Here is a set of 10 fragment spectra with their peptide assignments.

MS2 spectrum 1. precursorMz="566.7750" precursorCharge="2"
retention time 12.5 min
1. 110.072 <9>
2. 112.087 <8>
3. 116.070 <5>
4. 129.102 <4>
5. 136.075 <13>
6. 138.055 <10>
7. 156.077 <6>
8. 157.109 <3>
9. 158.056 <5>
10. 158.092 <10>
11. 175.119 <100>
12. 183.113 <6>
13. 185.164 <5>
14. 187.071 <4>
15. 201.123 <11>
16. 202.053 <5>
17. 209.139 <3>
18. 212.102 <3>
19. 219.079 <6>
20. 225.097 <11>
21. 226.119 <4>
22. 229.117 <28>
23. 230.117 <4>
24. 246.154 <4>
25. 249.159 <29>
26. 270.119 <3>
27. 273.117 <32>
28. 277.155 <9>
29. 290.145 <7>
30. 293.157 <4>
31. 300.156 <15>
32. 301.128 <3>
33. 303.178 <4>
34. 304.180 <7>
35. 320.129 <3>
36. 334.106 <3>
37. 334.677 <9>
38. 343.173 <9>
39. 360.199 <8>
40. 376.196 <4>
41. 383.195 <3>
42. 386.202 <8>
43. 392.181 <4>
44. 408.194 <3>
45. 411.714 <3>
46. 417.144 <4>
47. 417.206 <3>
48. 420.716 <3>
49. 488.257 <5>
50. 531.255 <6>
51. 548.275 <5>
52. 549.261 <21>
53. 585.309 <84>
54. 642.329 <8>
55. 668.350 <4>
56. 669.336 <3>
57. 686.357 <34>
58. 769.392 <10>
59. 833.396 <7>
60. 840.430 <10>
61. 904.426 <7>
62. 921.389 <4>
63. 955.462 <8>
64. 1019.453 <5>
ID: LDAM(ox)TPQNAR (prob. 99%)
Modified residues: oxidation on M4
Formula: C45H77N15O17S
Theoretical neutral mass: 1131.5343 Da
Backbone bonds with an ion: 9 of 9
Precursor neutral mass: 1131.535 Da
Ion assignments:
112.087	imm R-NH3
157.109	y1-H2O
158.092	y1-NH3
175.119	y1
187.071	int DA
201.123	a2
219.079	int AM(ox)
226.119	int PQ
229.117	b2
246.154	y2
293.157	y5(2+)
300.156	b3
320.129	int AM(ox)T
334.106	int DAM(ox)
334.677	y6-H2O(2+)
343.173	y3-NH3
360.199	y3
383.195	b4-CH4SO
408.194	y7-H2O(2+)
417.206	y7(2+)
488.257	y4
585.309	y5
668.350	y6-H2O
669.336	y6-NH3
686.357	y6
769.392	y7-CH4SO
833.396	y7
840.430	y8-CH4SO
904.426	y8
955.462	y9-CH4SO
1019.453	y9

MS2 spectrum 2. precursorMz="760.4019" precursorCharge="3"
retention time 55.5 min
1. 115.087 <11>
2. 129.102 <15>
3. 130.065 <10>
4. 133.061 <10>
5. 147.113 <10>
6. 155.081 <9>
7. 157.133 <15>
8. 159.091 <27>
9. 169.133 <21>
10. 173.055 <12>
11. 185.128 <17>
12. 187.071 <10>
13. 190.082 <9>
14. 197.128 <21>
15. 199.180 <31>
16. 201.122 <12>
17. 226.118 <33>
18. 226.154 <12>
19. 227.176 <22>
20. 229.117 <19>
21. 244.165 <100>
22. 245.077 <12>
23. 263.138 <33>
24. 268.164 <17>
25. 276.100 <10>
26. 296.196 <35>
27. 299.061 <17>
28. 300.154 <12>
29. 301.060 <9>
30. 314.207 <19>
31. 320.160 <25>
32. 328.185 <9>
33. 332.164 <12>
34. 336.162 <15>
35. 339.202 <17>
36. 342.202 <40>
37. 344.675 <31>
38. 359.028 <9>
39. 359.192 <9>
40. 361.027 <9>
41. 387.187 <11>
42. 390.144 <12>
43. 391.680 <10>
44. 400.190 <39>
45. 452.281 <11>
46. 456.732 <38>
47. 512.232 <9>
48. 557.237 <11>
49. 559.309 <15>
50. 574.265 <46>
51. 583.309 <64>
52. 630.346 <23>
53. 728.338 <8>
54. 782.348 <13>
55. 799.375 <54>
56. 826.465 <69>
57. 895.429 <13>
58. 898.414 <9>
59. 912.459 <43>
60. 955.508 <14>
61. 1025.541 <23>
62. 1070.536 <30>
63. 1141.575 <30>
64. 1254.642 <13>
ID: ALM(ox)QNPQILLADEPVASLDPK (prob. 99%)
Modified residues: oxidation on M3
Formula: C100H167N25O33S
Theoretical neutral mass: 2278.1879 Da
Backbone bonds with an ion: 15 of 20
Precursor neutral mass: 2278.184 Da
Ion assignments:
129.102	y1-H2O
147.113	y1
157.133	a2
169.133	int PV-CO
185.128	b2
187.071	int AD
197.128	int PV
199.180	int IL-CO
201.122	int SL
226.118	int PQ
226.154	y2-H2O
227.176	int IL
229.117	int LD
244.165	y2
245.077	int DE
268.164	b3-CH4SO
276.100	int M(ox)Q
300.154	int LAD
332.164	b3
339.202	int PQI
359.192	y3
387.187	int ASLD
390.144	int M(ox)QN
557.237	b5-NH3
559.309	y5
574.265	b5
583.309	int PVASLD
630.346	y6
782.348	b7-NH3
799.375	b7
826.465	y8
895.429	b8-NH3
912.459	b8
955.508	y9
1025.541	b9
1070.536	y10
1141.575	y11

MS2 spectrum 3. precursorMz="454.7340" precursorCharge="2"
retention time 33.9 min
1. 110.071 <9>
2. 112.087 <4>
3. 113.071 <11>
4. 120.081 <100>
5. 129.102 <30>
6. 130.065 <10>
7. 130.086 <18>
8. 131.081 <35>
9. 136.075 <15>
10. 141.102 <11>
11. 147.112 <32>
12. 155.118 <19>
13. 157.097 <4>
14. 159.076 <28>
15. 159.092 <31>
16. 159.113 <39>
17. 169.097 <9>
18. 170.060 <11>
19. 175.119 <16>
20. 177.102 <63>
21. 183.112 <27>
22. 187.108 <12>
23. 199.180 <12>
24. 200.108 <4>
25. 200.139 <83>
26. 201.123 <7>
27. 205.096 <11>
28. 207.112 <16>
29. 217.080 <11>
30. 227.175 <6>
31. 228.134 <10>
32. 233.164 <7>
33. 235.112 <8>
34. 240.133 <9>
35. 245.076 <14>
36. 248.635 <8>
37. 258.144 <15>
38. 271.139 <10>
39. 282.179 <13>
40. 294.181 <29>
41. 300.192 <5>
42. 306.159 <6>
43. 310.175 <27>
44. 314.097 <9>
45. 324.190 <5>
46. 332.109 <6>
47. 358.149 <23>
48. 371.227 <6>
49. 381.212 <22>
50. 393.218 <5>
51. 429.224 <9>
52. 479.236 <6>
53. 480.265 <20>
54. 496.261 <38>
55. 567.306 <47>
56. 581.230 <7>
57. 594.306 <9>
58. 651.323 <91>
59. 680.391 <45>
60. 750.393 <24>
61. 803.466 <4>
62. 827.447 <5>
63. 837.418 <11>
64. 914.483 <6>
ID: ASVGNWFK (prob. 99%)
Modified residues: none
Formula: C43H61N11O11
Theoretical neutral mass: 907.4552 Da
Backbone bonds with an ion: 7 of 7
Precursor neutral mass: 907.453 Da
Ion assignments:
120.081	imm F
129.102	y1-H2O
130.086	y1-NH3
131.081	a2
147.112	y1
159.076	b2
159.092	imm W
240.133	b3-H2O
258.144	b3
271.139	int VGN
294.181	y2
358.149	int GNW
480.265	y3
594.306	y4
651.323	y5
750.393	y6
837.418	y7

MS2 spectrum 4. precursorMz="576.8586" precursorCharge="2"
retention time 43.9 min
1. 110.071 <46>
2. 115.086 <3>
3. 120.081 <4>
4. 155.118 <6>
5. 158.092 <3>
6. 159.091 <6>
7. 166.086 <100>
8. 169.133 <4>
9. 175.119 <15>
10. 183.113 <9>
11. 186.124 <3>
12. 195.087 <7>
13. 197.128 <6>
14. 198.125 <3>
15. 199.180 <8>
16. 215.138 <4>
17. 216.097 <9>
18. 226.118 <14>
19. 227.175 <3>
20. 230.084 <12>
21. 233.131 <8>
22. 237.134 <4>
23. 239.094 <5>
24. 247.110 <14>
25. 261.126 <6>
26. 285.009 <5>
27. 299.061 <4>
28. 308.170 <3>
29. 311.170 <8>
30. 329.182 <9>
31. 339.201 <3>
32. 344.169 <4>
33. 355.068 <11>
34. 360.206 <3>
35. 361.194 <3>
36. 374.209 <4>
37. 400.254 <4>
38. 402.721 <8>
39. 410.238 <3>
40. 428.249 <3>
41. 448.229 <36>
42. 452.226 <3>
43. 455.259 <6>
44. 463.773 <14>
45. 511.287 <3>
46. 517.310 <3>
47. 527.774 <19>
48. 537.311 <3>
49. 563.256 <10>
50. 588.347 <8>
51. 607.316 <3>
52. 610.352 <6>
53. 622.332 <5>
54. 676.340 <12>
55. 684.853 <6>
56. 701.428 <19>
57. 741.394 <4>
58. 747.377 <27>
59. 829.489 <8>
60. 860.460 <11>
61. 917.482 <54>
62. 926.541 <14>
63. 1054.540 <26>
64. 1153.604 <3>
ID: LLPQLAQTLR (prob. 90%)
Modified residues: none
Formula: C52H93N15O14
Theoretical neutral mass: 1151.7026 Da
Backbone bonds with an ion: 6 of 9
Precursor neutral mass: 1151.703 Da
Ion assignments:
158.092	y1-NH3
175.119	y1
199.180	a2
227.175	b2
455.259	y8-NH3(2+)
463.773	y8(2+)
517.310	y4
588.347	y5
701.428	y6
829.489	y7
926.541	y8

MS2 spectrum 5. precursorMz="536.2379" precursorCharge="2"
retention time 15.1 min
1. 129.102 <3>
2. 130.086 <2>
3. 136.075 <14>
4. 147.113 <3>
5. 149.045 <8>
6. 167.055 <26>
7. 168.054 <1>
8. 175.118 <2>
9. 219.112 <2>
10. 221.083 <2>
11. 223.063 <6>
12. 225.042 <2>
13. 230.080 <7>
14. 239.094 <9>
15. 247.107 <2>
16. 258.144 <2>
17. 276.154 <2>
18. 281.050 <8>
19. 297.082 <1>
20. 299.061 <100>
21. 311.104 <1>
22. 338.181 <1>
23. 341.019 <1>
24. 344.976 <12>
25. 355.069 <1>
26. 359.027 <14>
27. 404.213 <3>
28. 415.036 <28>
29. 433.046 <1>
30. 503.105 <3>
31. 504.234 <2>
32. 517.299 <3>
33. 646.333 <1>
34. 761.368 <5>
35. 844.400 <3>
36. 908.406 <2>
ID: YM(ox)DELGAEK (prob. 90%)
Modified residues: oxidation on M2
Formula: C45H70N10O18S
Theoretical neutral mass: 1070.4590 Da
Backbone bonds with an ion: 7 of 8
Precursor neutral mass: 1070.461 Da
Ion assignments:
129.102	y1-H2O
130.086	y1-NH3
136.075	imm Y
147.113	y1
247.107	b2-CH4SO
258.144	y2-H2O
276.154	y2
311.104	b2
404.213	y4
504.234	precursor-CH4SO(2+)
517.299	y5
646.333	y6
761.368	y7
844.400	y8-CH4SO
908.406	y8

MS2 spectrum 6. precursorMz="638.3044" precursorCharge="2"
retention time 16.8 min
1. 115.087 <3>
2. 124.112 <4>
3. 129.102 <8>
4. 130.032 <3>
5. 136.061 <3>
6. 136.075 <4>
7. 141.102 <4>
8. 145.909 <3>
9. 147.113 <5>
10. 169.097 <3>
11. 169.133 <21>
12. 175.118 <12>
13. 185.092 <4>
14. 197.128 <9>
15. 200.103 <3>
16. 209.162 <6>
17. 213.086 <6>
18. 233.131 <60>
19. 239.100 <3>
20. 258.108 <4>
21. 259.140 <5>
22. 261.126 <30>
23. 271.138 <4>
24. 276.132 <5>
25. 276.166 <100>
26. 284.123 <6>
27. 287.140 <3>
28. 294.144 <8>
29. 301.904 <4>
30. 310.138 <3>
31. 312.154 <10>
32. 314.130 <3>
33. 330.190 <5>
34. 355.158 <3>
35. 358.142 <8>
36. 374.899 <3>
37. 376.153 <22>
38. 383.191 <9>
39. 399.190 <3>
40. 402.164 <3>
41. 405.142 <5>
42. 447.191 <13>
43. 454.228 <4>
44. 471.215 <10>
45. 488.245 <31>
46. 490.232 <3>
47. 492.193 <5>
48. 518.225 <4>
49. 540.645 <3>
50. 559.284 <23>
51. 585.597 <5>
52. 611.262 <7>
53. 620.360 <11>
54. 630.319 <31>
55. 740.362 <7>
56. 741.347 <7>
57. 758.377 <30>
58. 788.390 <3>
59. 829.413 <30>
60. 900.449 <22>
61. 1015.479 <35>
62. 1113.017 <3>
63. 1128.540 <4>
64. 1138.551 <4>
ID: M(ox)LDAAQAAPDTR (prob. 99%)
Modified residues: oxidation on M1
Formula: C51H86N16O20S
Theoretical neutral mass: 1274.5925 Da
Backbone bonds with an ion: 9 of 11
Precursor neutral mass: 1274.594 Da
Ion assignments:
141.102	int AP-CO
169.097	int AP
175.118	y1
185.092	int PD-CO
197.128	b2-CH4SO
200.103	int AQ
213.086	int PD
233.131	a2
258.108	int DAA
259.140	y2-NH3
261.126	b2
271.138	int AAQ
276.166	y2
284.123	int APD
312.154	b3-CH4SO
355.158	int AAPD
358.142	b3-H2O
376.153	b3
383.191	b4-CH4SO
447.191	b4
454.228	b5-CH4SO
471.215	y4-NH3
488.245	y4
490.232	a5
518.225	b5
559.284	y5
630.319	y6
740.362	y7-H2O
741.347	y7-NH3
758.377	y7
829.413	y8
900.449	y9
1015.479	y10

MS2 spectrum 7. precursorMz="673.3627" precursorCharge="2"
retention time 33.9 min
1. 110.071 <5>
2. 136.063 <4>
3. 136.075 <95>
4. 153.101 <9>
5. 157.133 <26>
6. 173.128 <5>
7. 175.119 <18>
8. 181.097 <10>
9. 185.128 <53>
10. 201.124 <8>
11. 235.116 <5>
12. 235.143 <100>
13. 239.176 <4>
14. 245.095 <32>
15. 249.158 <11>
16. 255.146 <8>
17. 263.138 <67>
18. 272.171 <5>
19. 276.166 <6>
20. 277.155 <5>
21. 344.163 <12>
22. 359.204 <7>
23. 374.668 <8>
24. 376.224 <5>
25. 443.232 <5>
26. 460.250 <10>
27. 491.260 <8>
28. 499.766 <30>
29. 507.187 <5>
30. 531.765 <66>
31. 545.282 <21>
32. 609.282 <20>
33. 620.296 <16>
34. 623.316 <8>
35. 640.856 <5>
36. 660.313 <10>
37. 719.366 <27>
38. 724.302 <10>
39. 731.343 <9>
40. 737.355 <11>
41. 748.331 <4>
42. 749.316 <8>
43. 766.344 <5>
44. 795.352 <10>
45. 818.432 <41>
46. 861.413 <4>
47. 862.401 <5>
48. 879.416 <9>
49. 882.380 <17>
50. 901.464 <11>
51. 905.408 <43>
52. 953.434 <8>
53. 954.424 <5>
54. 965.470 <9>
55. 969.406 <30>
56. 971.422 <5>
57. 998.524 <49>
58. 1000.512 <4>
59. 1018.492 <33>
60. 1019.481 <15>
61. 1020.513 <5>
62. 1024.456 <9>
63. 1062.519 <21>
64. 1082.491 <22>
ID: ALVPM(ox)VVEQTSR (prob. 99%)
Modified residues: oxidation on M5
Formula: C57H100N16O19S
Theoretical neutral mass: 1344.7071 Da
Backbone bonds with an ion: 8 of 11
Precursor neutral mass: 1344.711 Da
Ion assignments:
157.133	a2
175.119	y1
185.128	b2
344.163	int VPM(ox)
443.232	int VPM(ox)V
491.260	y4
499.766	y9-CH4SO(2+)
531.765	y9(2+)
620.296	y5
719.366	y6
818.432	y7
965.470	y8
998.524	y9-CH4SO
1062.519	y9

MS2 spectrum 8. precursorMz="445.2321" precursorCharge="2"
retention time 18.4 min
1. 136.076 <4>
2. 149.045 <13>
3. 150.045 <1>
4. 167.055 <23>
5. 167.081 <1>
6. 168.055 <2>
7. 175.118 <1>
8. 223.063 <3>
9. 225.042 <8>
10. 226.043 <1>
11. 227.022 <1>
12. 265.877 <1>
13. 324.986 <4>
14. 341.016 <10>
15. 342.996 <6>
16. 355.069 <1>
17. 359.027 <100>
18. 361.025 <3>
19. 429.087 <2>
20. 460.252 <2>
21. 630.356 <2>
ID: QMAVEVGR (prob. 90%)
Modified residues: none
Formula: C36H64N12O12S
Theoretical neutral mass: 888.4487 Da
Backbone bonds with an ion: 3 of 7
Precursor neutral mass: 888.450 Da
Ion assignments:
175.118	y1
460.252	y4
630.356	y6

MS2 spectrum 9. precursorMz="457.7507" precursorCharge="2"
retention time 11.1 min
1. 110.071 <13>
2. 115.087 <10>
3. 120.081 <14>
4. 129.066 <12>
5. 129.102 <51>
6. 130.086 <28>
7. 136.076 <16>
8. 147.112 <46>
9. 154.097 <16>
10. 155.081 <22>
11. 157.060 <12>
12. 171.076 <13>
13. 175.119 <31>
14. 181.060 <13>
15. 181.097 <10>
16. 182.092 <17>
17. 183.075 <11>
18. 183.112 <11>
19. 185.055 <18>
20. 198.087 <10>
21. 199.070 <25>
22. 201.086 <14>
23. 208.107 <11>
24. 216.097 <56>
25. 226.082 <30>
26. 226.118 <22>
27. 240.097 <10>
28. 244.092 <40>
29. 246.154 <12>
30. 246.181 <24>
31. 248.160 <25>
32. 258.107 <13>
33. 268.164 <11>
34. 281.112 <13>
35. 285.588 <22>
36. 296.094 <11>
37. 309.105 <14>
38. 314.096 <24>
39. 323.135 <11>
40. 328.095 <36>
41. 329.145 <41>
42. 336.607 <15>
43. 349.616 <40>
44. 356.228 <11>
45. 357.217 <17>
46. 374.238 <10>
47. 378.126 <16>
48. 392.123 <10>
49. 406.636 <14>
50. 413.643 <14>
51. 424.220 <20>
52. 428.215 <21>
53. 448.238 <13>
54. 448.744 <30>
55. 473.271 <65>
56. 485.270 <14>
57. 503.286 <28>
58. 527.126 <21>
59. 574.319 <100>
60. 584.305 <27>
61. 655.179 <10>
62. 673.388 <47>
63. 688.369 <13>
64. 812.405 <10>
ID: QAIEPQTK (prob. 90%)
Modified residues: none
Formula: C39H67N11O14
Theoretical neutral mass: 913.4869 Da
Backbone bonds with an ion: 3 of 7
Precursor neutral mass: 913.487 Da
Ion assignments:
129.102	y1-H2O
130.086	y1-NH3
147.112	y1
182.092	b2-H2O
183.075	b2-NH3
248.160	y2
424.220	b4-H2O
448.744	precursor-H2O(2+)
473.271	y4
584.305	y5-H2O

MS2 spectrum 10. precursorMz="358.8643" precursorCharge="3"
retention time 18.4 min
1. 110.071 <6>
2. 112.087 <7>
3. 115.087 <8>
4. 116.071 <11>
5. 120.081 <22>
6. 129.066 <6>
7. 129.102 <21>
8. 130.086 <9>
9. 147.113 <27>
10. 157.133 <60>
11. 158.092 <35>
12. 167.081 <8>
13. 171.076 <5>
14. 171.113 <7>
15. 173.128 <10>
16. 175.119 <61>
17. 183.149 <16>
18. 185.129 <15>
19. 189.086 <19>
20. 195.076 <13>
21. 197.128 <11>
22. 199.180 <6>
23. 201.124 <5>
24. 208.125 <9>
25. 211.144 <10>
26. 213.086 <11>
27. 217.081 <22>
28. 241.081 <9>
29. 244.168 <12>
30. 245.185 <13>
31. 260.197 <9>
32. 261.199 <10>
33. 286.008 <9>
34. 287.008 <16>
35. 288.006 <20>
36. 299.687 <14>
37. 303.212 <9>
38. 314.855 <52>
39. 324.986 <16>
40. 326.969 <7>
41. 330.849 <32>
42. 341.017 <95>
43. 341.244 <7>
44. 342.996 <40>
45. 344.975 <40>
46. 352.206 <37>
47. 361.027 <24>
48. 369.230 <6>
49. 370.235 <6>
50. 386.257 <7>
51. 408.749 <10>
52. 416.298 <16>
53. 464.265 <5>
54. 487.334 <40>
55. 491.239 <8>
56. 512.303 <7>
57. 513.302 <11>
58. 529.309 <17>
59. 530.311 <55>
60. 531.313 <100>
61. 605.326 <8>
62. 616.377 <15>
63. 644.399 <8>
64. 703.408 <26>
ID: EELSEALKR (prob. 99%)
Modified residues: none
Formula: C45H79N13O17
Theoretical neutral mass: 1073.5717 Da
Backbone bonds with an ion: 7 of 8
Precursor neutral mass: 1073.571 Da
Ion assignments:
112.087	imm R-NH3
158.092	y1-NH3
175.119	y1
241.081	b2-H2O
244.168	y4(2+)
299.687	y5-H2O(2+)
303.212	y2
352.206	y6(2+)
408.749	y7(2+)
416.298	y3
464.265	y8-H2O(2+)
487.334	y4
616.377	y5
703.408	y6

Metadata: The sample was digested using trypsin. MS2 spectra: HCD, acquired on Q Exactive.